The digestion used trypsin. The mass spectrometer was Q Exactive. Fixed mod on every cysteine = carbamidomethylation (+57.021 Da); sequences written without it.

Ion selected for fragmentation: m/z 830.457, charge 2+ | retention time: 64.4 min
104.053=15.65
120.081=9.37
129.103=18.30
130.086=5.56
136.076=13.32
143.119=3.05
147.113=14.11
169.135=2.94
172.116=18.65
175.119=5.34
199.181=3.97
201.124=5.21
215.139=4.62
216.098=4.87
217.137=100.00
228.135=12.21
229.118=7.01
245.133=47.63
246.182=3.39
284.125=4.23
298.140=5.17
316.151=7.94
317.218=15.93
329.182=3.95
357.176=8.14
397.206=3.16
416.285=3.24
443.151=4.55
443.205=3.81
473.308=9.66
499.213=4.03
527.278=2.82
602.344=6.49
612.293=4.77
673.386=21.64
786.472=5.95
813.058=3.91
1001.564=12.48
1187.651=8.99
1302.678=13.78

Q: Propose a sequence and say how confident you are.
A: MLLDSVNTIAEGVAVK, secure

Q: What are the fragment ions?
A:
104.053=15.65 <imm(M)>
120.081=9.37 <none>
129.103=18.30 <y1-H2O>
130.086=5.56 <y1-NH3>
136.076=13.32 <none>
143.119=3.05 <none>
147.113=14.11 <y1>
169.135=2.94 <none>
172.116=18.65 <none>
175.119=5.34 <none>
199.181=3.97 <none>
201.124=5.21 <LD-CO internal>
215.139=4.62 <TI internal>
216.098=4.87 <NT internal>
217.137=100.00 <a2>
228.135=12.21 <GVA internal>
229.118=7.01 <LD internal>
245.133=47.63 <b2>
246.182=3.39 <y2>
284.125=4.23 <none>
298.140=5.17 <LDS-H2O internal>
316.151=7.94 <LDS internal>
317.218=15.93 <y3>
329.182=3.95 <NTI internal>
357.176=8.14 <AEGV internal>
397.206=3.16 <none>
416.285=3.24 <y4>
443.151=4.55 <none>
443.205=3.81 <none>
473.308=9.66 <y5>
499.213=4.03 <none>
527.278=2.82 <none>
602.344=6.49 <y6>
612.293=4.77 <none>
673.386=21.64 <y7>
786.472=5.95 <y8>
813.058=3.91 <none>
1001.564=12.48 <y10>
1187.651=8.99 <y12>
1302.678=13.78 <y13>

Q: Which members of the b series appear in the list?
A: b2.

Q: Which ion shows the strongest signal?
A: That peak, m/z 217.137, is a2: the first 2 residues (ML), charge 1+, minus CO.

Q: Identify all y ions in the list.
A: y1, y2, y3, y4, y5, y6, y7, y8, y10, y12 and y13.

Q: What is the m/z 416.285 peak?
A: The peak at m/z 416.285 is the ion y4, which here means the last 4 residues (VAVK), charge 1+.